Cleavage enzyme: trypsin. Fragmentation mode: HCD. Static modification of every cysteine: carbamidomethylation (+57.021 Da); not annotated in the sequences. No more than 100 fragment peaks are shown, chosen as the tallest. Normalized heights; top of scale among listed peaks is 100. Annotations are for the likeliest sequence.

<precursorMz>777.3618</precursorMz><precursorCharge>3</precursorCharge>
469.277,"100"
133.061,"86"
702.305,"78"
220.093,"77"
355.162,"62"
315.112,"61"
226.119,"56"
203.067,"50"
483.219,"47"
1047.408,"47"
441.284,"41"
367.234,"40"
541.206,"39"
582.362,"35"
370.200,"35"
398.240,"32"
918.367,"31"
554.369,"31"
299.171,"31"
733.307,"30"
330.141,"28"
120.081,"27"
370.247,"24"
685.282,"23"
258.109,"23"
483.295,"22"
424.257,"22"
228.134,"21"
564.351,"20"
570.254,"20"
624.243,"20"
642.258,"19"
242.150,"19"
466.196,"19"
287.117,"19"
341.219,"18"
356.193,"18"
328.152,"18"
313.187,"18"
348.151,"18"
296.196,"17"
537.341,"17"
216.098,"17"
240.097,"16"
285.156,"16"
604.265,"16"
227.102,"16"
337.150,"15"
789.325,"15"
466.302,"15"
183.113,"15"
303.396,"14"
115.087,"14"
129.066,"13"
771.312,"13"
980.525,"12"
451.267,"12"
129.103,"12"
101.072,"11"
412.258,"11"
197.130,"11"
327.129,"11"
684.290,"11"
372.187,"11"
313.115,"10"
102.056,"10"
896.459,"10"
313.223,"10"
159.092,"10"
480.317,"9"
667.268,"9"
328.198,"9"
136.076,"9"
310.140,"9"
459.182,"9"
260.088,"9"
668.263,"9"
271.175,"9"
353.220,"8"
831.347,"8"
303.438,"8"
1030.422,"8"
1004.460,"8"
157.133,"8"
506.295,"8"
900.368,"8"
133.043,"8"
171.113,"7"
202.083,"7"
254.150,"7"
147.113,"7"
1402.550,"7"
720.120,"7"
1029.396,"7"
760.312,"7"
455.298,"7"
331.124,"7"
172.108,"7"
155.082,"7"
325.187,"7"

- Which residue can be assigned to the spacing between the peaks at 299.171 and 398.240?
  A difference of 99.069 is observed; it matches valine (V), residue mass 99.068.

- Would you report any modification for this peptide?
  No reportable modification.

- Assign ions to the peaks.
  y1 at 133.061 | y2 at 220.093 | y3 at 348.151 | y6 at 702.305 | y7 at 831.347 | b2 at 129.066 | b3 at 242.150 | b4 at 299.171 | b5 at 398.240 | b6 at 469.277 | b7 at 582.362 | b10 at 896.459 | y2-H2O at 202.083 | y2-NH3 at 203.067 | y3-H2O at 330.141 | y3-NH3 at 331.124 | y4-H2O at 459.182 | y6-H2O at 684.290 | y6-NH3 at 685.282 | b6-H2O at 451.267 | b7-H2O at 564.351 | a2 at 101.072 | a4 at 271.175 | a5 at 370.247 | a6 at 441.284 | a7 at 554.369 | int GVA at 228.134 | int PET-H2O at 310.140 | int PGC at 315.112 | int PET at 328.152 | int EPQ-H2O at 337.150 | int ALGV at 341.219 | int EPQ at 355.162 | int PQEQ at 483.219 | int PGCPE at 541.206 | int PQEQS at 570.254 | int PETFE at 604.265 | int PGCPET at 642.258 | int PETFEE at 733.307 | immonium E at 102.056 | immonium F at 120.081 | immonium C(cam) at 133.043

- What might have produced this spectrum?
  {"GALGVAIPGCPETFEEPQEQSN": "confident"}